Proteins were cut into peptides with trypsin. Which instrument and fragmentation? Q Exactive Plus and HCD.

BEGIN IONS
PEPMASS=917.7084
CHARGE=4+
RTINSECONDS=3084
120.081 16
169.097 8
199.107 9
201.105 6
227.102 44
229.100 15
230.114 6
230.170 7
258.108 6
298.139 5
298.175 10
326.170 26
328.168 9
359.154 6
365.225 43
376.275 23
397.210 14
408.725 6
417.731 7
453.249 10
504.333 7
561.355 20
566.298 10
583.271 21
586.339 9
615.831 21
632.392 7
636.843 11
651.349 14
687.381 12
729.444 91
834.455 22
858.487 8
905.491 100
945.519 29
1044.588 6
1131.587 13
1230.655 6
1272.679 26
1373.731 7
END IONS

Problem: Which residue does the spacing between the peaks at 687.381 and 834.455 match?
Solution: Spacing 147.074 -> phenylalanine (F), residue mass 147.068.

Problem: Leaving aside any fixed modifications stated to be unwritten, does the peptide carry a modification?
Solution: Modified: yes (a TMT 6/10/11-plex tag on the N-terminus and a TMT 6/10/11-plex tag on K32).

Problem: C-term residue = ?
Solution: Residue: lysine (K).

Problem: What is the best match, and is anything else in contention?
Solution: [TMT6plex]-AVADTFAPEVAADMGGGFTQETPMVSEPAGQK[TMT6plex]
Match probability: 99%

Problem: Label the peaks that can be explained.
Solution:
y1: 376.275
y2: 504.333
y3: 561.355
y4: 632.392
y5: 729.444
y5^2: 365.225
y6: 858.487
y7: 945.519
y8: 1044.588
y10: 1272.679
y10^2: 636.843
y11: 1373.731
b4: 586.339
b5: 687.381
b6: 834.455
b7: 905.491
b9: 1131.587
b10: 1230.655
int. AP: 169.097
int. TP: 199.107
int. PM-CO: 201.105
int. PE: 227.102
int. PM: 229.100
int. TQ: 230.114
int. QE: 258.108
int. APE: 298.139
int. PEV: 326.170
int. PMV: 328.168
int. TQE: 359.154
int. APEV: 397.210
int. PEVAAD: 583.271
imm(F): 120.081
whole tag: 230.170